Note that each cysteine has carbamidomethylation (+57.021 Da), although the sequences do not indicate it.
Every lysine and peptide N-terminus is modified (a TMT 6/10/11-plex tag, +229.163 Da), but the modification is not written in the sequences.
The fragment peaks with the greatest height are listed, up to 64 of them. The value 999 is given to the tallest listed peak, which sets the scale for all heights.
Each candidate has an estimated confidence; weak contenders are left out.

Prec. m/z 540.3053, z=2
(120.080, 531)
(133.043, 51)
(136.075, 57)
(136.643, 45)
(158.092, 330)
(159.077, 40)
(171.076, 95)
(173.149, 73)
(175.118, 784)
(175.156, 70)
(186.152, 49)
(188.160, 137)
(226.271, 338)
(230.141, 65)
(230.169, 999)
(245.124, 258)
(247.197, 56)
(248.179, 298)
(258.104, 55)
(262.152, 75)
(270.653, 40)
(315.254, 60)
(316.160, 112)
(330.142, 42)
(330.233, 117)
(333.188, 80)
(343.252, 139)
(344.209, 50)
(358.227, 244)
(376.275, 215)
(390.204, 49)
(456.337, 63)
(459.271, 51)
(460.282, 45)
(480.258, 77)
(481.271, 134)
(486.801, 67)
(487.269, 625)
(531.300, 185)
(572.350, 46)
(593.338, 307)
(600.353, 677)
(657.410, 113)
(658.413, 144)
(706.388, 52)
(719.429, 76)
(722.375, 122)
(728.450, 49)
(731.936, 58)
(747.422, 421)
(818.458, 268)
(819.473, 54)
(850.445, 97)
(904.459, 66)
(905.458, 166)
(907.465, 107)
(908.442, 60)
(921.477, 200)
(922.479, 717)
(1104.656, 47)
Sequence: QELFASR
Posterior probability: 0.99
Close rivals: nothing close
Modified residues: only the fixed ones
Elemental formula: C45[13C]4H79N12[15N]O14
Intensity explained: 60%
Bonds covered: 6 of 6
From protein: Msx2-interacting protein (SPEN, Q96T58)
Species: Homo sapiens
Observed mass: 1078.596 Da
Stretches of unproven order: none
Labelled peaks:
| m/z | ion |
|---|---|
| 175.118 | y1 |
| 262.152 | y2 |
| 333.188 | y3 |
| 480.258 | y4 |
| 593.338 | y5 |
| 722.375 | y6 |
| 358.227 | b1 |
| 487.269 | b2 |
| 600.353 | b3 |
| 747.422 | b4 |
| 818.458 | b5 |
| 158.092 | y1-NH3 |
| 245.124 | y2-NH3 |
| 316.160 | y3-NH3 |
| 330.233 | a1 |
| 459.271 | a2 |
| 719.429 | a4 |
| 531.300 | parent-H2O^2 |
| 159.077 | int AS |
| 390.204 | int ELF |
| 120.080 | immonium F |
| 230.169 | cleaved tag |

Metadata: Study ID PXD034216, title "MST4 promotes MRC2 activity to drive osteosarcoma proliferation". This sample is of Homo sapiens origin. The sample: strain: SaOS-2; material: osteosarcoma cells; tmt mix: MST4 overexpression and empty vector control, three replicates each. Enzymatic digestion was performed using trypsin. Spectra from Orbitrap Fusion, fragmentation method HCD.